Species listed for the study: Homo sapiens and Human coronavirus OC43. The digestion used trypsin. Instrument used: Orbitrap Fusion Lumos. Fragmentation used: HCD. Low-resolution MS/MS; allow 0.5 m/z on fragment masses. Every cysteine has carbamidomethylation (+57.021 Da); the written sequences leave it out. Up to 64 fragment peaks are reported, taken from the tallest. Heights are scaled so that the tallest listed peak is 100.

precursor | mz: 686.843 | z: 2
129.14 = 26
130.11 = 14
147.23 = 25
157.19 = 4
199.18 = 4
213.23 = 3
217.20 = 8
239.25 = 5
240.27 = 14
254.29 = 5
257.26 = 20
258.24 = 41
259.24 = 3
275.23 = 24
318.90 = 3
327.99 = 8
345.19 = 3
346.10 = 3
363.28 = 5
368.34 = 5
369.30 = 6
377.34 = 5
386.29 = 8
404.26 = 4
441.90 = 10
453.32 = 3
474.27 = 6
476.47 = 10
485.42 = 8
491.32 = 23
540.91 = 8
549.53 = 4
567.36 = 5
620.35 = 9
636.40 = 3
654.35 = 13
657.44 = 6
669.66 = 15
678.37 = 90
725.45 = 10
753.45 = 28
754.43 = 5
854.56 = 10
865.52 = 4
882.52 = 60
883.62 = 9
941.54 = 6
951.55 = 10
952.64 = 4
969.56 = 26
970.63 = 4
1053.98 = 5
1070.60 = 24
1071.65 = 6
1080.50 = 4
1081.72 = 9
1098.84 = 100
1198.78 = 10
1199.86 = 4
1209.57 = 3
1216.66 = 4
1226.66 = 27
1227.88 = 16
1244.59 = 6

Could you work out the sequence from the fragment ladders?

Precursor m/z = 686.843, charge = 2+, neutral mass = 1371.671 Da.

The y series goes from the C-terminus, and its starting value is water plus a proton (19.018):
y1 147.23: +128.21 = K/Q
y2 275.23: +128.00 = K/Q
y3 404.26: +129.03 = E
y4 491.32: +87.06 = S
y5 620.35: +129.03 = E
y? 1216.66: +596.31 = an unassigned stretch
Gap between the last y ion and the whole peptide (MH+): 156.02 = R

Here is the b series, read from the N-terminus and starting from a proton (1.007):
b2 254.29: +253.28 = a mass that would fit P + R
b4 453.32: +199.03 = a mass that would fit A + K/Q
b5 567.36: +114.04 = N
b6 654.35: +86.99 = S
b7 753.45: +99.10 = V
b8 882.52: +129.07 = E
b9 969.56: +87.04 = S
b11 1226.66: +257.10 = a mass that would fit A + W, or C(+57.02) + P, or E + K/Q, or R + T
From the last b ion to the whole peptide (MH+ - H2O): 128.01 = K/Q

Across the two ladders, b 254.29 to the complement of y 1216.66: 97.26 = P

Partial sequence: RP(199.03 Da)NSVESE(K/Q)(K/Q).

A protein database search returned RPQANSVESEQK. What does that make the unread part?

QA weighs 199.096, for the gap of 199.03.
The whole peptide comes to 1371.674 Da, against 1371.671 measured.

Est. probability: 0.99
Matched peaks: 129.14 a1 or y1-H2O; 147.23 y1; 254.29 b2; 257.26 y2-H2O; 258.24 y2-NH3; 275.23 y2; 327.99 b6++; 386.29 y3-H2O; 404.26 y3; 441.90 b8++; 453.32 b4; 474.27 y4-NH3; 491.32 y4; 567.36 b5; 620.35 y5; 636.40 b6-H2O; 654.35 b6; 725.45 a7; 753.45 b7; 754.43 b7 M+1; 854.56 a8; 865.52 b8-NH3; 882.52 b8; 883.62 b8 M+1; 941.54 a9; 951.55 b9-H2O; 969.56 b9; 970.63 b9 M+1; 1070.60 a10; 1080.50 b10-H2O; 1209.57 b11-NH3; 1216.66 y11; 1226.66 b11